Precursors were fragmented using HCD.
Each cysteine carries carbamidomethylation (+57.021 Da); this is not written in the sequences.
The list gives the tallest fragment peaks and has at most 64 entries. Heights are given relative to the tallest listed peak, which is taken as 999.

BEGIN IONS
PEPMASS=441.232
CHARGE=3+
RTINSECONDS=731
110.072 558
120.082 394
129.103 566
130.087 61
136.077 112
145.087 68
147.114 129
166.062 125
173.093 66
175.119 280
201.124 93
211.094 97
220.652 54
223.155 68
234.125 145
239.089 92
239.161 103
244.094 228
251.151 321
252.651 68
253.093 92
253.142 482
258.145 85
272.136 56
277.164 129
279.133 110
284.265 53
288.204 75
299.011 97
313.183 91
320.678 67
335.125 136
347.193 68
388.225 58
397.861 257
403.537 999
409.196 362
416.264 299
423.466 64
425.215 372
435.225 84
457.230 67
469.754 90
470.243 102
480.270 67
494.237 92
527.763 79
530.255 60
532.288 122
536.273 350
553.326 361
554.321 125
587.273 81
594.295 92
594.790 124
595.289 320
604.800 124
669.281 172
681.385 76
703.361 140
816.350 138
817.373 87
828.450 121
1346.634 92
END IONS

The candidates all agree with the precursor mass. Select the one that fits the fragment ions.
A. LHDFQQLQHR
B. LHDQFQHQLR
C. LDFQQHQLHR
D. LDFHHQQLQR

Answer: B
Matched fragment ions of the b and y series: 7 for A, 11 for B, 4 for C and 3 for D.

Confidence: 99%
Annotation: H immonium at 110.072, F immonium at 120.082, y1+ at 175.119, a2+ at 223.155, b2+ at 251.151, y4++ at 277.164, y2+ at 288.204, y9+++ at 403.537, y3+ at 416.264, precursor-H2O+++ at 435.225, y7-NH3++ at 470.243, b4+ at 494.237, y8-NH3++ at 527.763, y8++ at 536.273, y4+ at 553.326, y9++ at 604.800, y5+ at 681.385, y6+ at 828.450